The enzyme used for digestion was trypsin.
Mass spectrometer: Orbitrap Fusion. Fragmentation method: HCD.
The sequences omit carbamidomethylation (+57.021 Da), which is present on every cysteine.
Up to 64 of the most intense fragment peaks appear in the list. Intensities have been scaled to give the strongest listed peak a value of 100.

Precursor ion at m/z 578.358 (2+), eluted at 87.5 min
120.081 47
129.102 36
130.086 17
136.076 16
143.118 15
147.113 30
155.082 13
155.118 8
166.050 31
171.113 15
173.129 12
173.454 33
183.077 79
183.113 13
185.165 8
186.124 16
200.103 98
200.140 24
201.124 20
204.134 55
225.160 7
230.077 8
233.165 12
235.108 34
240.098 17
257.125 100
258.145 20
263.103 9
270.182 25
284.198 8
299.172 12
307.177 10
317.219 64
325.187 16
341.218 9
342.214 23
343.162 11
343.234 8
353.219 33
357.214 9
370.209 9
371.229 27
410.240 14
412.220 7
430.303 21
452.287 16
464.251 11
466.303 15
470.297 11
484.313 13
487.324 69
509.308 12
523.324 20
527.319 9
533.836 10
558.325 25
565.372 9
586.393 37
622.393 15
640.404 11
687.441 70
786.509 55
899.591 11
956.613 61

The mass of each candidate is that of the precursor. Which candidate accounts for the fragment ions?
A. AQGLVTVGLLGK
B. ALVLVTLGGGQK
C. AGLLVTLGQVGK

A (AQGLVTVGLLGK). Matched fragment ions of the b and y series: 13 for A, 2 for B and 2 for C.

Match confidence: 99%
Explained peaks:
y1-H2O	129.102
y1-NH3	130.086
int. GL-CO	143.118
y1	147.113
int. GL	171.113
int. VT-CO	173.129
b2-NH3	183.077
int. VT-H2O	183.113
y2-H2O	186.124
b2	200.103
int. VT	201.124
y2	204.134
b3-NH3	240.098
b3	257.125
int. TVG	258.145
int. GLV	270.182
int. GLL	284.198
int. QGL	299.172
y3	317.219
int. GLLG	341.218
a4	342.214
int. VTVG	357.214
b4	370.209
int. GLVT	371.229
y4	430.303
y5-NH3	470.297
y5	487.324
y11-H2O++	533.836
y6	586.393
y7	687.441
y8	786.509
y9	899.591
y10	956.613